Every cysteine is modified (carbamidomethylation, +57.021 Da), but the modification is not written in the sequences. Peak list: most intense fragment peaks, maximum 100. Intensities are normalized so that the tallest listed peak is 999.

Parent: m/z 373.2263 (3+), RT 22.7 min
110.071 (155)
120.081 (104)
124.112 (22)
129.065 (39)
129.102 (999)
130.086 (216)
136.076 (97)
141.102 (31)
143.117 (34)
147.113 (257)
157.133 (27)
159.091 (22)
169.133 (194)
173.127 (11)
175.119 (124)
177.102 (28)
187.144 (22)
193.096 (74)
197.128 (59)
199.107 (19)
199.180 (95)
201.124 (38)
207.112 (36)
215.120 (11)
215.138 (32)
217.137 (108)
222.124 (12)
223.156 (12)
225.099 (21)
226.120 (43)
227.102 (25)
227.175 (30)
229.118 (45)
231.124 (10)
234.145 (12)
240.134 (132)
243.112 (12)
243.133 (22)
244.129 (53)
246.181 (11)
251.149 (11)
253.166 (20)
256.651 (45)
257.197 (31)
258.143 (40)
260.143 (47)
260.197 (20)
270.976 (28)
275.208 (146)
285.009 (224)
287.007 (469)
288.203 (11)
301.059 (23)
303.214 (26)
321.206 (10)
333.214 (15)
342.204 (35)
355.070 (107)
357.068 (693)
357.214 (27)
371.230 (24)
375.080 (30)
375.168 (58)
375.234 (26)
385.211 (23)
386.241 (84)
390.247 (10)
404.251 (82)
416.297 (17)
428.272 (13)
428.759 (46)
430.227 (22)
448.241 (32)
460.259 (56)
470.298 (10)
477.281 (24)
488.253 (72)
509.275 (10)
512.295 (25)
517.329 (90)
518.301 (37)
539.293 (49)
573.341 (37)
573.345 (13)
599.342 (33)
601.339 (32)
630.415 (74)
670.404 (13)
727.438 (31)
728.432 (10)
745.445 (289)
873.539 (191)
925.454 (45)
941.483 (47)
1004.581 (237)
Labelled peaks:
  147.113 y1 +K
  275.208 y2 +K
  404.251 y3 +E
  517.329 y4 +L
  630.415 y5 +I
  745.445 y6 +D
  873.539 y7 +K
  1004.581 y8 +M
  488.253 b4
  601.339 b5 +I
  129.102 y1-H2O
  130.086 y1-NH3
  257.197 y2-H2O
  386.241 y3-H2O
  727.438 y6-H2O
  428.272 y7-H2O^2
  428.759 y7-NH3^2
  477.281 b8-H2O^2
  217.137 a2
  460.259 a4
  573.341 a5
  342.204 DIL internal
  357.214 KDI internal
  371.230 LEK internal
  375.168 MKD internal
  470.298 KDIL internal
Leading candidate: IMKDILEKK
Reliability: firm
PTMs: none | Calculated monoisotopic mass: 1116.6577 Da | Mass error: -0.5 ppm | Intensity explained: 45% | Cleavages seen: 8 of 8 | Order taken from the database: none

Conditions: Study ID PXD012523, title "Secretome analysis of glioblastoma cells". Sampled organism(s): Homo sapiens. Sample conditions: strain: LN308 glioblastoma cell line; material: conditioned medium (secretome); medium: serum-free DMEM; extract: ethanol-precipitated proteins, tryptic digest. Enzyme used for proteolysis: trypsin. The mass spectrometer was Q Exactive.